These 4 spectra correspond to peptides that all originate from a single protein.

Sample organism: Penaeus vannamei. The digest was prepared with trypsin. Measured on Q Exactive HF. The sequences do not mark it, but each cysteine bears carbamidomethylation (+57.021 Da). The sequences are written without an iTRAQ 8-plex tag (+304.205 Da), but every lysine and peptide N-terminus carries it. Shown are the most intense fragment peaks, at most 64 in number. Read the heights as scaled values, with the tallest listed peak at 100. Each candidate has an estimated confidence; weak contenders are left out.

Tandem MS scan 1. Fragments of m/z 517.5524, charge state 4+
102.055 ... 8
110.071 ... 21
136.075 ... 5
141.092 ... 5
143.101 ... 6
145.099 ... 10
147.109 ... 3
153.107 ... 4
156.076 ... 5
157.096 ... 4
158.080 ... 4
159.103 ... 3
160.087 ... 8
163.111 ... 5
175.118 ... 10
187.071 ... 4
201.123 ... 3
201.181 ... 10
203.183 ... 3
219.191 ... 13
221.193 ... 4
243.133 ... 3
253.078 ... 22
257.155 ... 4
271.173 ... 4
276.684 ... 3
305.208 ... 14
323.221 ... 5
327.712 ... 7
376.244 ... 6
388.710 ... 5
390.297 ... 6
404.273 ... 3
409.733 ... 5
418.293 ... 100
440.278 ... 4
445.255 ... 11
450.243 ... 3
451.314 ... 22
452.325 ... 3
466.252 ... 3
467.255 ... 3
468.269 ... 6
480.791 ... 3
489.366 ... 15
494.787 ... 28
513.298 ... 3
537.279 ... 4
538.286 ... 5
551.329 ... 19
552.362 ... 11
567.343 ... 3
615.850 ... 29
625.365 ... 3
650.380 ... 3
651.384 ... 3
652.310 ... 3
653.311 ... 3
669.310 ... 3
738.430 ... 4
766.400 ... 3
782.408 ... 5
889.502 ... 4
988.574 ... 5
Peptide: REGEIVLEVGETK
Confidence: 99%
Competing matches: n/a
Interpreted peaks:
- imm E, 102.055
- y2++, 276.684
- cleaved tag, 305.208
- b4++, 388.710
- b5++, 445.255
- y1, 451.314
- b6++, 494.787
- parent-NH3++++, 513.298
- b7++, 551.329
- y2, 552.362
- b8++, 615.850
- y4, 738.430
- b5, 889.502
- b6, 988.574

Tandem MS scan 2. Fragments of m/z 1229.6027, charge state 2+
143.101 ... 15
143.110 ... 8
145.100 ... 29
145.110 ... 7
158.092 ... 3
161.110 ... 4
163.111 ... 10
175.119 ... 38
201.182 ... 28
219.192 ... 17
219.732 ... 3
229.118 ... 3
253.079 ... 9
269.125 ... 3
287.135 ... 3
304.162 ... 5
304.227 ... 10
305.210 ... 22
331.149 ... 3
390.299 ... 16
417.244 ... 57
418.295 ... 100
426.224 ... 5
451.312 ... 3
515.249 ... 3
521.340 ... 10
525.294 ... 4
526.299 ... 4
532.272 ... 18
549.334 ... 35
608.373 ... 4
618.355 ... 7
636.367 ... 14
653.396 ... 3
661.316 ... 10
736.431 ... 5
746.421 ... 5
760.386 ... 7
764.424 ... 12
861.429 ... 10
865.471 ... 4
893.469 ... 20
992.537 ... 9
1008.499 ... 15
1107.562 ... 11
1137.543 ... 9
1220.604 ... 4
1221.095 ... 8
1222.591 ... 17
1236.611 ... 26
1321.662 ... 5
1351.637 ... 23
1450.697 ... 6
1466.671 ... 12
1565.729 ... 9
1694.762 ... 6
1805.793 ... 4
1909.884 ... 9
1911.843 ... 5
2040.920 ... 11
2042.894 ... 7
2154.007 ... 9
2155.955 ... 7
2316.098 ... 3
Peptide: LMSQEVDDVEFTVEDLER
Confidence: 99%
Competing matches: n/a
Interpreted peaks:
- y1-NH3, 158.092
- y1, 175.119
- EV internal, 229.118
- y2-NH3, 287.135
- y2, 304.162
- cleaved tag, 305.210
- a1, 390.299
- y3, 417.244
- b1, 418.295
- y4-NH3, 515.249
- a2, 521.340
- y4, 532.272
- b2, 549.334
- a3, 608.373
- b3-H2O, 618.355
- b3, 636.367
- y5, 661.316
- a4, 736.431
- b4-H2O, 746.421
- y6, 760.386
- b4, 764.424
- y7, 861.429
- a5, 865.471
- b5, 893.469
- b6, 992.537
- y8, 1008.499
- b7, 1107.562
- y9, 1137.543
- parent-H2O++, 1220.604
- parent-NH3++, 1221.095
- b8, 1222.591
- y10, 1236.611
- b9, 1321.662
- y11, 1351.637
- b10, 1450.697
- y12, 1466.671
- y13, 1565.729
- y14, 1694.762
- y15-NH3, 1805.793
- y16, 1909.884
- y17, 2040.920

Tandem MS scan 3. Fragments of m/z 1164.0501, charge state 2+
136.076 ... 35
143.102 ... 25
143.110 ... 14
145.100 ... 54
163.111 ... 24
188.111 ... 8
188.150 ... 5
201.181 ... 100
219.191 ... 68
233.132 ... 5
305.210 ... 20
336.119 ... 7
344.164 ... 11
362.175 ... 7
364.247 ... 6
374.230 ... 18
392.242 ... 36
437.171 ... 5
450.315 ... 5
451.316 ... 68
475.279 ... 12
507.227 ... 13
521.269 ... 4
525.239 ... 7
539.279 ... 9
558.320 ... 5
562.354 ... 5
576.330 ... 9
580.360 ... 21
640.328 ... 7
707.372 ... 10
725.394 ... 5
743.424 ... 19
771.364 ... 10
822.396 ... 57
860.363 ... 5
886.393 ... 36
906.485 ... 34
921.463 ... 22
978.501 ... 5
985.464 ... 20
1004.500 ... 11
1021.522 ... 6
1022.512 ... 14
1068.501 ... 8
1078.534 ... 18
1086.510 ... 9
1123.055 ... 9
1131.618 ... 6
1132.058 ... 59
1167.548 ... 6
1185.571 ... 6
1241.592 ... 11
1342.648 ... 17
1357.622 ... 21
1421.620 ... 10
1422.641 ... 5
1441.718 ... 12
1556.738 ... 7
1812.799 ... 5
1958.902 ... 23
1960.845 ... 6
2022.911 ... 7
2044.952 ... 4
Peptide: SM[Oxidation]TMDVTYGDYYEK
Confidence: 99%
Competing matches: n/a
Interpreted peaks:
- imm Y, 136.076
- cleaved tag, 305.210
- YGD internal, 336.119
- a1, 364.247
- b1, 392.242
- y1, 451.316
- b2-CH4SO, 475.279
- b2-H2O, 521.269
- b2, 539.279
- y2-H2O, 562.354
- b3-CH4SO, 576.330
- y2, 580.360
- b3, 640.328
- b4-CH4SO, 707.372
- y3, 743.424
- b4, 771.364
- b5-CH4SO, 822.396
- b5, 886.393
- y4, 906.485
- b6-CH4SO, 921.463
- b6, 985.464
- y5, 1021.522
- b7-CH4SO, 1022.512
- b7-H2O, 1068.501
- y6, 1078.534
- b7, 1086.510
- parent-CH4SO++, 1132.058
- b8-CH4SO, 1185.571
- y7, 1241.592
- y8, 1342.648
- b10-CH4SO, 1357.622
- b10, 1421.620
- y9, 1441.718
- y10, 1556.738
- b13-CH4SO, 1812.799

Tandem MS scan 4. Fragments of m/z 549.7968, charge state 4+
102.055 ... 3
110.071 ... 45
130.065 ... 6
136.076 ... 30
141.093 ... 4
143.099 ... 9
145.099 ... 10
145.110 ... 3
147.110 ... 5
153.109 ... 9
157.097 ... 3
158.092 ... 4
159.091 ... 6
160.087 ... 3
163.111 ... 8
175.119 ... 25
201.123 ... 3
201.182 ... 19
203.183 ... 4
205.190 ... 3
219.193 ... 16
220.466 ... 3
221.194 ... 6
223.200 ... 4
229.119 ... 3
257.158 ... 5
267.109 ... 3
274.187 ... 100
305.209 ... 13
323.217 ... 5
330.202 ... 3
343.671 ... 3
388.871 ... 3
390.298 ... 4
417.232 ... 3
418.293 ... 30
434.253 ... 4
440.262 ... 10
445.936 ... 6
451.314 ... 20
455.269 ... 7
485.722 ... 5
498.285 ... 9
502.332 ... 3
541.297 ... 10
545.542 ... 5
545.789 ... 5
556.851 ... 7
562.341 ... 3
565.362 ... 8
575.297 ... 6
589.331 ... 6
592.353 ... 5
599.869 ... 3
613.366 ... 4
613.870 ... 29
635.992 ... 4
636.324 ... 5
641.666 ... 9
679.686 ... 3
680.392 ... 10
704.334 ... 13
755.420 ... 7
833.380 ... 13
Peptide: LFDKNHEEWDVR
Confidence: 99%
Competing matches: n/a
Interpreted peaks:
- imm E, 102.055
- imm H, 110.071
- y1-NH3, 158.092
- imm W, 159.091
- y1, 175.119
- y2-NH3, 257.158
- HE internal, 267.109
- y2, 274.187
- cleaved tag, 305.209
- a1, 390.298
- b1, 418.293
- b6+++, 455.269
- y7++, 485.722
- b7+++, 498.285
- b8+++, 541.297
- parent-NH3++++, 545.542
- parent-NH3++++ isotope, 545.789
- b4++, 556.851
- b2, 565.362
- y4, 575.297
- b5++, 613.870
- b10+++, 641.666
- b3, 680.392
- y5, 704.334
- y6, 833.380

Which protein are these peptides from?
protein-glutamine gamma-glutamyltransferase (B6CGM1).

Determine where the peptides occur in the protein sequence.
LFDKNHEEWDVR (136-147), LMSQEVDDVEFTVEDLER (544-561), REGEIVLEVGETK (606-618), SMTMDVTYGDYYEK (619-632).

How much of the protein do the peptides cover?
Together they cover 57 out of 764 residues (7%).